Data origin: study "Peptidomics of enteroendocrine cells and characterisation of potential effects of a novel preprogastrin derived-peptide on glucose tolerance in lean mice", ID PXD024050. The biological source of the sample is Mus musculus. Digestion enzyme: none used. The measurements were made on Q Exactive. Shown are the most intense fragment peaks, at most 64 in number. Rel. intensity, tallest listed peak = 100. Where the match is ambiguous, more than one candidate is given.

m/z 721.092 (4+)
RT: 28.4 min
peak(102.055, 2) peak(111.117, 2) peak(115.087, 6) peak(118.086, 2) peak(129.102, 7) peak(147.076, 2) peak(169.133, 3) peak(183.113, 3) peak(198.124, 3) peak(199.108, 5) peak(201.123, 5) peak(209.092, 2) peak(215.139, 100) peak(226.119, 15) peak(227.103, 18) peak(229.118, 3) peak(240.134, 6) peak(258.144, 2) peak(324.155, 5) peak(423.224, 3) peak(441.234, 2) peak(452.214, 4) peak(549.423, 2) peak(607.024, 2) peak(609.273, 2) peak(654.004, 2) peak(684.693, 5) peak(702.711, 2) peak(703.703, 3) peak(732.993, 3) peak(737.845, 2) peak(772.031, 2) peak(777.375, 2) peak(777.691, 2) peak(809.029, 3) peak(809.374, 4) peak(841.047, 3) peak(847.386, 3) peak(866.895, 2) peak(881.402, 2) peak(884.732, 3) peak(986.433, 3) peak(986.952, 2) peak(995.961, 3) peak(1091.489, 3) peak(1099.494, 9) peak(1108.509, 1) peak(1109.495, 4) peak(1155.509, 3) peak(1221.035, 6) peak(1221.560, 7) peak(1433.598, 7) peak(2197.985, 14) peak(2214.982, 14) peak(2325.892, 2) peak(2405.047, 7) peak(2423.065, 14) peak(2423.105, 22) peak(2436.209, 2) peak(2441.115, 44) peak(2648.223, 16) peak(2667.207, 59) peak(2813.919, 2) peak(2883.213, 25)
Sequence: EVEKESEEKEEKEEKEPEPQPEPV, very likely, 90%
Modified residues: none | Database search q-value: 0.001 | Stretches of unproven order: E1-V2, E3-E10, E11-K12, K15-E18, P19-Q20, P21-E22
Interpreted peaks: 215.139 (y2), 2667.207 (b22), 2441.115 (b20), 2423.105 (b20-H2O), 227.103 (int EP), 226.119 (int PQ), 2197.985 (b18-H2O), 1099.494 (b18-H2O++), 240.134 (int EK-H2O), 201.123 (a2), 199.108 (int EP-CO), 324.155 (int PEP), 452.214 (int PEPQ), 229.118 (b2), 423.224 (y4-H2O), 198.124 (int PQ-CO), 986.952 (b16-NH3++), 866.895 (b14++), 102.055 (a1), 209.092 (int EP-H2O), 118.086 (y1), 737.845 (b12++), 258.144 (int EK), 441.234 (y4), 609.273 (b10++), 777.375 (y7-H2O), 1108.509 (b18++)